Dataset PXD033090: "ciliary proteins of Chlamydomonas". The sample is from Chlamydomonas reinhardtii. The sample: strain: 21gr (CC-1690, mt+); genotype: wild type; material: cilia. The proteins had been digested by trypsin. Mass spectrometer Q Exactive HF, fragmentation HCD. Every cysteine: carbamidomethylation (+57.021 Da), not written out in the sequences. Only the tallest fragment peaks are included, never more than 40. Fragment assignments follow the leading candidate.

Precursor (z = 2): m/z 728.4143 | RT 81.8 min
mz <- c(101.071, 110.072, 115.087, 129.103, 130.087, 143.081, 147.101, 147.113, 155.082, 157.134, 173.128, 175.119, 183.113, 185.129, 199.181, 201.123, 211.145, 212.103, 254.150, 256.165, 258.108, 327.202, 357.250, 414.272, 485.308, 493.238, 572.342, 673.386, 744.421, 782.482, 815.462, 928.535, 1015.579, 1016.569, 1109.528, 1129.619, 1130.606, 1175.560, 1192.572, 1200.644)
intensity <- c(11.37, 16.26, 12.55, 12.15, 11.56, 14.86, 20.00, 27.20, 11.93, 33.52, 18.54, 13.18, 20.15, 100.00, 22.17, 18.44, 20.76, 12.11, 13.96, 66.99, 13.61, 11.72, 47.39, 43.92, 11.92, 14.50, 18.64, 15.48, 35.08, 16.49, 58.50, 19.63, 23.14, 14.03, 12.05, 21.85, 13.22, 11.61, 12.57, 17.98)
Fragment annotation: int(AA-CO) at 115.087; y1-H2O+ at 129.103; y1-NH3+ at 130.087; int(AA) at 143.081; y1+ at 147.113; a2+ at 157.134; int(SL-CO) at 173.128; int(SL-H2O) at 183.113; b2+ at 185.129; int(SL) at 201.123; int(PL) at 211.145; int(NP) at 212.103; b3+ at 256.165; b4+ at 327.202; y3+ at 357.250; y5+ at 572.342; y6+ at 673.386; y7+ at 744.421; y8+ at 815.462; y9+ at 928.535; y10+ at 1015.579; y11+ at 1129.619; y12+ at 1200.644
Top candidate: IAAANSLAATTNPLK
Probability: 99%
Formula: C63H110N18O21; Mass error: +3.3 ppm; Intensity explained: 70%; Bonds covered: 11 of 14; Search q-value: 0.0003; Observed mass: 1454.814 Da; Peptide ends: one end was not made by the enzyme; Stretches of unproven order: I1-A2, T11-N12, P13-L14